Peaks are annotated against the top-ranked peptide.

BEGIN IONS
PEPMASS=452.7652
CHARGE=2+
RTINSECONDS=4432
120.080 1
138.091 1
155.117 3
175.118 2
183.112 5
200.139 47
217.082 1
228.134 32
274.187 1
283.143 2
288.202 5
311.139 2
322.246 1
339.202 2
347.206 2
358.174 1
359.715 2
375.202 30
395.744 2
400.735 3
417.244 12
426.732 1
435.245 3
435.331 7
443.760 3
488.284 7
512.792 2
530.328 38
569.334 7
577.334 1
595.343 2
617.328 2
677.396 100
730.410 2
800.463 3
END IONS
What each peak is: 175.118 = y_1 +R, 288.202 = y_2 +I, 417.244 = y_3 +E, 530.328 = y_4 +L, 677.396 = y_5 +F, 339.202 = y_5^2+, 395.744 = y_6^2+ +L, 228.134 = b_2 +NL, 375.202 = b_3 +F, 488.284 = b_4 +L, 617.328 = b_5 +E, 730.410 = b_6 +I, 358.174 = b_3-17, 200.139 = a_2, 347.206 = a_3, 443.760 = precursor-18^2+, 120.080 = F immonium
ID: NLFLEIR, probability 50%; NLFIEIR, probability 50%
The I/L forms fit the peaks equally well.

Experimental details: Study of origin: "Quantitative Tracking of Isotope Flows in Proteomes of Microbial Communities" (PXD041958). Recorded for this sample: organism: acid mine drainage microbial community; material: biofilm; time: time point 0; setting: laboratory bioreactor, 40 °C, aerobic. Protein cleavage by trypsin. Instrument used: LTQ Orbitrap Velos. Fragmentation used: CID.